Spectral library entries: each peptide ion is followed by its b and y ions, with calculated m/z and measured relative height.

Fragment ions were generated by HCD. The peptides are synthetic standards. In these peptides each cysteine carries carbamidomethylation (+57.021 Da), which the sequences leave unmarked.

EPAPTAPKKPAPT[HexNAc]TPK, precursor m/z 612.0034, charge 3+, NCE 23
227.103|4% "b2" / 244.166|6% "y2" / 298.140|9% "b3" / 457.745|56% "y7(2+)" / 460.764|3% "b9(2+)"
521.793|16% "y8(2+)" / 544.809|3% "b11(2+)" / 634.366|47% "y10(2+)" / 669.885|19% "y11(2+)" / 720.409|13% "y12(2+)"
746.393|38% "y5" / 768.935|100% "y13(2+)" / 792.425|2% "b8" / 804.454|42% "y14(2+)" / 817.430|6% "y6"
844.449|8% "b15(2+)" / 852.980|3% "y15(2+)" / 914.483|55% "y7" / 920.520|7% "b9"

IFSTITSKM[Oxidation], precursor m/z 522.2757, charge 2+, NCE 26
166.053|5% "y1" / 261.160|37% "b2" / 294.148|4% "y2" / 348.192|7% "b3" / 381.180|8% "y3"
392.199|2% "y7(2+)" / 449.239|3% "b4" / 465.734|4% "y8(2+)" / 482.228|25% "y4" / 562.324|2% "b5"
595.312|15% "y5" / 696.360|15% "y6" / 783.392|100% "y7" / 930.460|20% "y8"

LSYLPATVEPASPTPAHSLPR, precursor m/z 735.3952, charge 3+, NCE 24
201.123|3% "b2" / 272.172|2% "y2" / 364.187|29% "b3" / 389.222|2% "y7(2+)" / 472.288|1% "y4"
477.271|11% "b4" / 488.272|2% "y9(2+)" / 531.788|1% "y10(2+)" / 615.833|12% "y12(2+)" / 680.354|5% "y13(2+)"
729.889|4% "y14(2+)" / 777.437|3% "y7" / 780.412|6% "y15(2+)" / 815.931|3% "y16(2+)" / 864.457|100% "y17(2+)"
920.999|4% "y18(2+)" / 975.537|5% "y9" / 1002.531|2% "y19(2+)" / 1046.047|1% "y20(2+)" / 1062.569|1% "y10"
1230.659|10% "y12" / 1359.702|2% "y13"